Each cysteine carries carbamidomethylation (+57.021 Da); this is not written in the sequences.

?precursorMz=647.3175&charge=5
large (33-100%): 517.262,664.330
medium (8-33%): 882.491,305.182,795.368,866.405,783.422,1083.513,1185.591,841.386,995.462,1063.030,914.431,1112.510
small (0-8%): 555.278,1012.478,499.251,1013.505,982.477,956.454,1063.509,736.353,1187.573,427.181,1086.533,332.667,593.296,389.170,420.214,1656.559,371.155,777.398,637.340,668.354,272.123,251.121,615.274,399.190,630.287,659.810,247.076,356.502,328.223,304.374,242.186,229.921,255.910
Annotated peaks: y3 = 305.182, y4 = 420.214, y5 = 517.262, y6 = 664.330, y6++ = 332.667, y7 = 795.368, y8 = 866.405, y9 = 995.462, b3 = 328.223, b7 = 783.422, b8 = 882.491, b11 = 1185.591, b11++ = 593.296, b20++ = 1063.030, y5-H2O = 499.251, int. LK = 242.186, int. MD = 247.076, int. DGV = 272.123, int. PDGT = 371.155, int. PDDV = 427.181
Putative IDs:
#1 TLLKPDDVMDGVASM(+15.99)IHEVGIEAMFPDGTK [good, 85%]
Mods: oxidation on M15; Formula: C140H226N34O47S3; Theoretical neutral mass: 3231.5502 Da; Precursor error: +0.3 ppm; Intensity explained: 74%; Protein match: Urease subunit alpha (ureA, P14916); Location: 63-92; Observed mass: 3231.551 Da; Stretches of unproven order: T1-L3, K4-D7, M9-G11, V12-G20, G28-K30

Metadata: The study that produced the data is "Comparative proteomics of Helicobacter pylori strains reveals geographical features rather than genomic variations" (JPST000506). The digest was prepared with trypsin.